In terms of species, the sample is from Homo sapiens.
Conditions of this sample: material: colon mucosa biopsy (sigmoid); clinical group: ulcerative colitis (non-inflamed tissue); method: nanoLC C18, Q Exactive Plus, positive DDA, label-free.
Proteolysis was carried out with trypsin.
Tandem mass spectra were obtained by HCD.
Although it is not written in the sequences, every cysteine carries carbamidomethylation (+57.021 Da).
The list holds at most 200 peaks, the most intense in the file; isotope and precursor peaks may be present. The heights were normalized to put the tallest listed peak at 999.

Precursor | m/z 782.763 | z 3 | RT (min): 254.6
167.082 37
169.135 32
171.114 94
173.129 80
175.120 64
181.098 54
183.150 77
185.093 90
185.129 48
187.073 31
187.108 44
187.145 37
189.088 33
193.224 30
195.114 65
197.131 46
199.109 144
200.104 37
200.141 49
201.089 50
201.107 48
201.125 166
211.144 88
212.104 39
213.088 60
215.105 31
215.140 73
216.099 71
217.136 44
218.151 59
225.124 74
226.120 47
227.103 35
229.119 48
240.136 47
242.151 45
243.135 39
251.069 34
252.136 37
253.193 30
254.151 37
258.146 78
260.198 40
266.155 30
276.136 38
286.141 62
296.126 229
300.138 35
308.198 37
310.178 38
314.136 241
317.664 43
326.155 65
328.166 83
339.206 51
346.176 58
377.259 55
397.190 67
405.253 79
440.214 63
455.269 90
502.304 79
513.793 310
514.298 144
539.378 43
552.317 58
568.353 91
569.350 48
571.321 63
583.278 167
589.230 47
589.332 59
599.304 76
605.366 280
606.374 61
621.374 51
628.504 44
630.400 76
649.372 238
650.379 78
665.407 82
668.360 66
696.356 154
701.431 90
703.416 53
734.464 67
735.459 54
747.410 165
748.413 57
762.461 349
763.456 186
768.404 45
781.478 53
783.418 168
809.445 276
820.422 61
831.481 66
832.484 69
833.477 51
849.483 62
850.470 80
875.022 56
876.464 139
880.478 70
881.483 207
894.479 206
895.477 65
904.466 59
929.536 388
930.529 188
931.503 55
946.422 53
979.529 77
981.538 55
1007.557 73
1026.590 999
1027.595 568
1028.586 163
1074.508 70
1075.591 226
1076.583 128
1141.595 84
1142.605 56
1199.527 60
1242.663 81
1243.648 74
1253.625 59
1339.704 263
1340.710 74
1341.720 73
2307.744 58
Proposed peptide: TGSPPPPLFLPTDPPMAWLLAK
Confidence in the match: near certain
Matched intensity: 47%
Cleavages seen: 12 of 21
Neutral mass: 2345.267 Da
Residues whose order the peaks leave open: T1-P5, P6-L8, W18-L20, A21-K22
Fragment annotation: 218.151: y2, 630.400: y5, 701.431: y6, 832.484: y7, 929.536: y8, 1026.590: y9, 513.793: y9 2+, 1141.595: y10, 571.321: y10 2+, 1242.663: y11, 1339.704: y12, 440.214: b5, 747.410: b8, 894.479: b9, 1007.557: b10, 200.141: y2-H2O, 201.125: y2-NH3, 876.464: b9-H2O, 296.126: int(PTD-H2O), 300.138: int(PMA), 308.198: int(PPL), 314.136: int(PTD), 326.155: int(PPM), 397.190: int(PPMA), 405.253: int(PPPL), 455.269: int(PPLF), 502.304: int(PPPPL), 568.353: int(PPLFL), 599.304: int(PMAWL), 649.372: int(PPPPLF), 665.407: int(PPPLFL), 696.356: int(PPMAWL), 514.298: y9 2+ 13C, 650.379: int(PPPPLF) 13C, 748.413: b8 13C, 895.477: b9 13C, 1027.595: y9 13C, 1142.605: y10 13C, 1340.710: y12 13C, 1341.720: y12 13C2